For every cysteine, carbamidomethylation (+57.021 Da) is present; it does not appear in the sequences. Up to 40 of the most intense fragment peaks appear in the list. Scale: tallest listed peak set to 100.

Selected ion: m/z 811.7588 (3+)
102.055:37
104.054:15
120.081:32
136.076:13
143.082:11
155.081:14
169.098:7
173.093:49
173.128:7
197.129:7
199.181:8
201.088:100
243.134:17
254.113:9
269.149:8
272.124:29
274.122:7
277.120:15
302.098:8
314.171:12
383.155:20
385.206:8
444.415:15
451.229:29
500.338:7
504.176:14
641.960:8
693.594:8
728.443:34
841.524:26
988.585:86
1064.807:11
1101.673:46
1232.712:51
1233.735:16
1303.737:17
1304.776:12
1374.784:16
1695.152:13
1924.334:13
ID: EAAELLADDMAAMLFLSAARPVK
Match confidence: 90%
Modified residues: none
Molecular formula: C107H177N27O33S2
Share of listed intensity explained: 75%
Order not fixed by the main ion series: E1-A2, E4-M10, S17-K23
Fragment matches:
a1: 102.055
imm(M): 104.054
imm(F): 120.081
internal AA: 143.082
a2: 173.093
internal PV: 197.129
b2: 201.088
internal EL: 243.134
b3-H2O: 254.113
b3: 272.124
internal MAA: 274.122
internal ADD: 302.098
internal AEL: 314.171
b4-H2O: 383.155
internal AAEL: 385.206
y7: 728.443
y8: 841.524
y9: 988.585
y10: 1101.673
y11: 1232.712
y12: 1303.737
y13: 1374.784

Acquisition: The sample: material: cell pellet. enzyme=trypsin. Instrument used: Q Exactive.